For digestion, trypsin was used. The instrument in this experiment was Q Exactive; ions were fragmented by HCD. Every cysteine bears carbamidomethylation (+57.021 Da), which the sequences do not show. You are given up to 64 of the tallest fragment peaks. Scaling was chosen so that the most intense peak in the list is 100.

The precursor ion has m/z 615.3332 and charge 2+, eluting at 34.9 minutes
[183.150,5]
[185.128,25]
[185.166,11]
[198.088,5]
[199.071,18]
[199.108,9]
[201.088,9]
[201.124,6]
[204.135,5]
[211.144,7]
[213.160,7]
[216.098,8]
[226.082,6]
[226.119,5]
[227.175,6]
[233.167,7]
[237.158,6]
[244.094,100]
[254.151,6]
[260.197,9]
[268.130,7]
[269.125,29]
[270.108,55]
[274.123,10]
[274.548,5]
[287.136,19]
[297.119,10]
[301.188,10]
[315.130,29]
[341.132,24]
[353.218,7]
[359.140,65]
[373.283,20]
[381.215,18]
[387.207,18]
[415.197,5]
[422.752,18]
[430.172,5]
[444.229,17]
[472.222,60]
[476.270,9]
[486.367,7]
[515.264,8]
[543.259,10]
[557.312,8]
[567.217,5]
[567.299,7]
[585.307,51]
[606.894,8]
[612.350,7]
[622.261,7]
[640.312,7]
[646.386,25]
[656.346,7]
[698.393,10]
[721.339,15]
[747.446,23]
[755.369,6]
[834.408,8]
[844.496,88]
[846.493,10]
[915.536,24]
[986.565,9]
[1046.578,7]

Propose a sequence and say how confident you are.
GDAAAPTCILLK, probability 99%

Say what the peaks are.
216.098: a3 | 226.082: b3-H2O | 244.094: b3 | 260.197: y2 | 287.136: a4 | 297.119: b4-H2O | 315.130: b4 | 359.140: int. PTC | 373.283: y3 | 387.207: int. CIL | 422.752: y7++ | 472.222: int. PTCI | 486.367: y4 | 585.307: int. PTCIL | 698.393: int. PTCILL | 747.446: y6 | 844.496: y7 | 915.536: y8 | 986.565: y9

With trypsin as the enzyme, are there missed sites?
No.

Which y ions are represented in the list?
y2, y3, y4, y6, y7, y8 and y9.

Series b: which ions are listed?
b3 and b4.

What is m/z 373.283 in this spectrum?
Ion y3 is the peak at m/z 373.283: the last 3 residues (LLK), charge 1+.